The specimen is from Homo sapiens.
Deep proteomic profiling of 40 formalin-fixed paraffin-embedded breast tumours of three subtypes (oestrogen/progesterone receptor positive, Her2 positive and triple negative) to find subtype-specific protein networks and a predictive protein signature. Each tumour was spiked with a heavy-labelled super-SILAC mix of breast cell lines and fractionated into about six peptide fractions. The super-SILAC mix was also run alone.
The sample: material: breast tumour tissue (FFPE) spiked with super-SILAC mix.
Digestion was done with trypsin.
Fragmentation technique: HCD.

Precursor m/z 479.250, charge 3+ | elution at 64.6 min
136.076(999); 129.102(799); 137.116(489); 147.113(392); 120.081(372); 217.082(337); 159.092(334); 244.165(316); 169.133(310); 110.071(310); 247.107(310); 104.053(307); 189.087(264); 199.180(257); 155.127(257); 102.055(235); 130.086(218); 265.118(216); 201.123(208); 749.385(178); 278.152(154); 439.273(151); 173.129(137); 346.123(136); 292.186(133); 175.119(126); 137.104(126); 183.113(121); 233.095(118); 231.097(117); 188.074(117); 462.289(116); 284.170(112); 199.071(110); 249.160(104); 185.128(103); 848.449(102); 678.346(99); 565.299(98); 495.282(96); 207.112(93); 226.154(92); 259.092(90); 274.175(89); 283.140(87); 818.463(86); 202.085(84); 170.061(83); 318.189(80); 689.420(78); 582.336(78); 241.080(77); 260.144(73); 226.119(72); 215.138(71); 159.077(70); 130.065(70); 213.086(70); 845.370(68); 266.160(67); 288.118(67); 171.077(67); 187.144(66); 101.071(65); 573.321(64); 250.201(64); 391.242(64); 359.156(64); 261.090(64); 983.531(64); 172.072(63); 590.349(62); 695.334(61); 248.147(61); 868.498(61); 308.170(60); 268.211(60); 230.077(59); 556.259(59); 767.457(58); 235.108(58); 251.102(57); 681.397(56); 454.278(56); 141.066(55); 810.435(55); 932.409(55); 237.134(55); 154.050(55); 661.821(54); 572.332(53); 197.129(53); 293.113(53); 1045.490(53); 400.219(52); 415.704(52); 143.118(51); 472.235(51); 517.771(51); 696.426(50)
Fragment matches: a1 (129.102) | y1 (147.113) | imm M (104.053) | imm E (102.055) | y1-NH3 (130.086) | y7 (749.385) | y2 (278.152) | y8 (848.449) | y6 (678.346) | a2 (260.144) | y3 (391.242) | b10 (1045.490)
Likeliest peptide: [Carbamyl]-IMGDKVASEALMK
Conf.: 99%
PTMs: carbamylation on the N-terminus; Chemical formula: C60H106N16O20S2; Intensity explained: 20%; Bond coverage: 6 of 12; Protein match: Periostin (POSTN, Q15063); Protein positions: 290-302; Species: Homo sapiens; Measured neutral mass: 1434.728 Da; Order taken from the database: I1-K5, S8-A10